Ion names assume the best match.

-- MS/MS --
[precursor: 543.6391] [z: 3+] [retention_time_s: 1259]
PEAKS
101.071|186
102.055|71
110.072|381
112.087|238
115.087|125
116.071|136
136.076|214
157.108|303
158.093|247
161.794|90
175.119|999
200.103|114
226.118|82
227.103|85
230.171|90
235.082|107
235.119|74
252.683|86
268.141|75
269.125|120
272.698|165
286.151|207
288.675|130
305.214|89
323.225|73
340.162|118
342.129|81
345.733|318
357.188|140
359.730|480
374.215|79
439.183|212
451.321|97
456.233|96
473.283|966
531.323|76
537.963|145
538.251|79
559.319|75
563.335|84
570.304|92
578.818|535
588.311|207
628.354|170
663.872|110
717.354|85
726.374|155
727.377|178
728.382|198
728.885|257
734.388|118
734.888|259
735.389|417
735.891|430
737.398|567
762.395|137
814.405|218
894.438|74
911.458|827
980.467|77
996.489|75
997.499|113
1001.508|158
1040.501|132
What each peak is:
ion	m/z
y1	175.119
y3	374.215
y4	473.283
y5	588.311
y6	717.354
y7	814.405
y8	911.458
y8++	456.233
y9	1040.501
b3++	359.730
b7++	578.818
b8++	628.354
b9++	663.872
y1-H2O	157.108
y1-NH3	158.093
y2-NH3	286.151
y3-NH3	357.188
y5-H2O	570.304
y8-NH3	894.438
precursor-NH3+++	537.963
int. AQ	200.103
int. EP	227.103
int. PED	342.129
int. PPED	439.183
int. PPEDV	538.251
immonium Q	101.071
immonium E	102.055
immonium R-NH3	112.087
whole tag	305.214
Assignment: RK[+304.2071]EPPEDVAQR
Est. probability: 0.99
Calculated monoisotopic mass: 1627.8967 Da
Precursor error: -0.7 ppm
Matched intensity: 55%
Precursor neutral mass: 1627.895 Da

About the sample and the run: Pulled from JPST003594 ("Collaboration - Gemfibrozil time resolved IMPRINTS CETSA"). Species sampled: Homo sapiens. The sample was digested using trypsin. The instrument in this experiment was Q Exactive; ions were fragmented by HCD.